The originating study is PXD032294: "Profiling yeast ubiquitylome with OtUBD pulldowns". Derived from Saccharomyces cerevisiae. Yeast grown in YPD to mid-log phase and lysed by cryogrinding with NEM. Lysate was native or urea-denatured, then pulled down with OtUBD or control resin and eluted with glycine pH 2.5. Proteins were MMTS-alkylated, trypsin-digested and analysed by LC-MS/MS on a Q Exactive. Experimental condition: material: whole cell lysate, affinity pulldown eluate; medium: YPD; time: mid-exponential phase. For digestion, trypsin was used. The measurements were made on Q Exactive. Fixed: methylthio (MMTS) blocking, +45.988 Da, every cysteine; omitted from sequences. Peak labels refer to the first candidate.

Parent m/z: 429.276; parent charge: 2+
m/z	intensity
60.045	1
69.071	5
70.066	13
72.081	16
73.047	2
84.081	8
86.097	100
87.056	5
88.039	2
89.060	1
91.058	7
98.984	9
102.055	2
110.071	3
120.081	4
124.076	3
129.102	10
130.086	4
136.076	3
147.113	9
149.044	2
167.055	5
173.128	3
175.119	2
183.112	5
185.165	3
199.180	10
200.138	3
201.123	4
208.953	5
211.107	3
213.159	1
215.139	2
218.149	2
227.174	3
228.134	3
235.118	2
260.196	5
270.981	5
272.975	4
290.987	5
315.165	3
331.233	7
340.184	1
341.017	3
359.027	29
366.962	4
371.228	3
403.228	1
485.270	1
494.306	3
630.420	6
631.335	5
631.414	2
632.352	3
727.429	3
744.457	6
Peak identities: 147.113 y1 +K, 260.196 y2 +L, 331.233 y3 +A, 630.420 y6 +SLV, 744.457 y7 +N, 228.134 b2 +IN, 315.165 b3 +S, 129.102 y1-H2O, 130.086 y1-NH3, 727.429 y7-NH3, 211.107 b2-NH3, 200.138 a2, 173.128 int(SL-CO), 183.112 int(SL-H2O), 185.165 int(LV-CO), 201.123 int(SL), 213.159 int(LV), 371.228 int(SLVA), 60.045 imm. S, 72.081 imm. V, 84.081 imm. K-NH3, 86.097 imm. L/I, 87.056 imm. N
Shortlist: {"INSLVALK": 0.99}
Mods: none
Chemical formula: C39H72N10O11
Monoisotopic mass: 856.5382 Da
Backbone bonds with an ion: 6 of 7
Source protein: Antagonist of mitotic exit network protein 1 (AMN1, P38285)
Protein positions: 525-532
Species: Saccharomyces cerevisiae